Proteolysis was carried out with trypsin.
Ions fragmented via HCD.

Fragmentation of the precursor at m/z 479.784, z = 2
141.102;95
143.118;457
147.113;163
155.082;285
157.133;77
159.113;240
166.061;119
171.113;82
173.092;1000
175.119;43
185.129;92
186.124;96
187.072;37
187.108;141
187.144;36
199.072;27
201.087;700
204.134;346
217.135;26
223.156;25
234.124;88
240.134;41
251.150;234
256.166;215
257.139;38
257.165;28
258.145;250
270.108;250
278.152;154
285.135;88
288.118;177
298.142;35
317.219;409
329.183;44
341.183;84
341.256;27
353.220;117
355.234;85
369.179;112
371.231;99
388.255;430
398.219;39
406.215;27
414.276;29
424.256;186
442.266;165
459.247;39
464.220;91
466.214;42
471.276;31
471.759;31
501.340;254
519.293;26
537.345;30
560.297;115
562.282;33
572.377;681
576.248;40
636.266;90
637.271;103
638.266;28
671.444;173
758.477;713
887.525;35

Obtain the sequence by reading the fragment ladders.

The precursor, m/z 479.784 with charge state 2+, has neutral mass 957.553 Da.

y ions in order from the C-terminus, measured from water plus a proton (19.018):
y1 147.113: +128.095 = K
y2 204.134: +57.021 = G
y3 317.219: +113.085 = L/I
y4 388.255: +71.036 = A
y5 501.340: +113.085 = L/I
y6 572.377: +71.037 = A
y7 671.444: +99.067 = V
y8 758.477: +87.033 = S
y9 887.525: +129.048 = E
Gap between the last y ion and the whole peptide (MH+): 71.04 = A

In the b series, reading runs from the N-terminus and begins at a proton (1.007):
b2 201.087: +200.080 = tentatively A + E, order unknown
b3 288.118: +87.031 = S

The sequence assigned to this spectrum is AESVALALGK, and its computed mass is 957.549 Da. The mass differences alone cannot distinguish L from I.

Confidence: high
Explained peaks: 143.118 -> int VA-CO | 147.113 -> y1 | 157.133 -> int AL-CO | 171.113 -> int VA | 173.092 -> a2 | 185.129 -> int AL | 186.124 -> y2-H2O | 187.108 -> y2-NH3 | 201.087 -> b2 | 204.134 -> y2 | 240.134 -> int SVA-H2O | 256.166 -> int ALA | 258.145 -> int SVA | 270.108 -> b3-H2O | 288.118 -> b3 | 317.219 -> y3 | 355.234 -> int VALA | 369.179 -> b4-H2O | 371.231 -> y4-NH3 | 388.255 -> y4 | 501.340 -> y5 | 572.377 -> y6 | 671.444 -> y7 | 758.477 -> y8 | 887.525 -> y9